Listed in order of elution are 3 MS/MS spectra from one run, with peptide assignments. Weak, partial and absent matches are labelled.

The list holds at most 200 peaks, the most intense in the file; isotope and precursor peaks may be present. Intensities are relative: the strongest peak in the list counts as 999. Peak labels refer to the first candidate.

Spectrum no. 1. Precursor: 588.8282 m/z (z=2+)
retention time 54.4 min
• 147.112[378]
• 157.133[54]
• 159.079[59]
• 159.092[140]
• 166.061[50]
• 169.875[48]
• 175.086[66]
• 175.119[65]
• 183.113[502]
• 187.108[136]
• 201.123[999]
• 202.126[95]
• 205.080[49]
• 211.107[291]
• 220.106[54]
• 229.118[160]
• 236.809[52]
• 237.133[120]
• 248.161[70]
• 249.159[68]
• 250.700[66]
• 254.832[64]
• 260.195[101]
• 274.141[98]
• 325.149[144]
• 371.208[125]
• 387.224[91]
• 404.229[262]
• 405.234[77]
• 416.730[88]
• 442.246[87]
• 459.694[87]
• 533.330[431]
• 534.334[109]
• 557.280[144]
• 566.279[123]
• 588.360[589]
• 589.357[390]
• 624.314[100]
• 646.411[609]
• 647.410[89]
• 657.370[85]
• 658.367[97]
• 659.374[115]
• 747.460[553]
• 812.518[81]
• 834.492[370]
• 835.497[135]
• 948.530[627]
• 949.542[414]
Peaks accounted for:
201.123 a(2)
948.530 y(8)
646.411 y(5)
747.460 y(6)
533.330 y(4)
147.112 y(1)
834.492 y(7)
211.107 b(2)-H2O
229.118 b(2)
325.149 b(3)-H2O
835.497 y(7) iso1
534.334 y(4) iso1
260.195 y(2)
274.141 int SK(cm)
202.126 a(2) iso1
387.224 int ISK(cm)
647.410 y(5) iso1
Proposed peptide: EVNSTISK(cm)IK
P(correct): 0.70
Precursor neutral mass: 1175.642 Da

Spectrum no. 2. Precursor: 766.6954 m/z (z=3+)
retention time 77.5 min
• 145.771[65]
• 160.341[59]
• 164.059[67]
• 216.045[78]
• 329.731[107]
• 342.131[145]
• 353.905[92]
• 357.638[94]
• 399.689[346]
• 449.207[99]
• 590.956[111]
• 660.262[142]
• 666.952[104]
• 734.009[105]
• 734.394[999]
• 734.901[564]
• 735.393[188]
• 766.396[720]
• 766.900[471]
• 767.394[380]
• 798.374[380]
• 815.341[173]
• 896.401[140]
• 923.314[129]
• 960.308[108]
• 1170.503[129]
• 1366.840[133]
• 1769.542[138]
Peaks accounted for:
798.374 y(7)
399.689 y(7) 2+
342.131 int PED
896.401 b(9)-H2O
1170.503 y(11)
Proposed peptide: VPEDVDATSVIGNSNPAGM(ox)HNR at M+2
P(correct): 0.60
Precursor neutral mass: 2297.064 Da (M+2 peak)

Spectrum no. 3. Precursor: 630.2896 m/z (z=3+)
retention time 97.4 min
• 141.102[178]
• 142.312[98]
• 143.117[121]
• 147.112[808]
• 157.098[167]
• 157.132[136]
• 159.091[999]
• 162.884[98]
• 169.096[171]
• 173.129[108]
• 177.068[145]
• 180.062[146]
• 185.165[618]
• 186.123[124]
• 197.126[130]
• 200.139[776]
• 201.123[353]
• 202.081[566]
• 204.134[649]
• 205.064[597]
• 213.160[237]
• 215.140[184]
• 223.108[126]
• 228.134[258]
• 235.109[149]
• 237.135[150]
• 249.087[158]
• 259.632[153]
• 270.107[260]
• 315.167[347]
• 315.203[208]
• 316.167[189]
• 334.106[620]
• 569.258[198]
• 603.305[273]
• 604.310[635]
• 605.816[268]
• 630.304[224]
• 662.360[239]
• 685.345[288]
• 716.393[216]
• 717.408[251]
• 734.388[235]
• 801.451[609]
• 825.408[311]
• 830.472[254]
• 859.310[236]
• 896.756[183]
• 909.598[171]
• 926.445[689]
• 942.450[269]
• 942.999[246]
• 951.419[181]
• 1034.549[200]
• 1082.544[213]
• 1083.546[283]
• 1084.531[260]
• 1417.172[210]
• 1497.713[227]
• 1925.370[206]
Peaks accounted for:
159.091 W immonium
147.112 y(1)
204.134 y(2)
334.106 b(3)
205.064 b(2)
825.408 y(7)
685.345 y(12) 2+
1083.546 y(10) iso1
270.107 b(3)-CH4SO
1082.544 y(10)
177.068 a(2)
186.123 y(2)-H2O
Proposed peptide: M(ox)GEWTWGVTAK(cm)YSNGK
P(correct): 0.70
Precursor neutral mass: 1887.847 Da

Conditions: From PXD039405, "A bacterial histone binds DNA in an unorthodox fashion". Sample conditions: organism: Bdellovibrio bacteriovorus; material: cells; extract: whole cell extract; method: Q Exactive, HCD, 120 min gradient. Protein digestion was performed with trypsin. The technique used to fragment the peptides was HCD.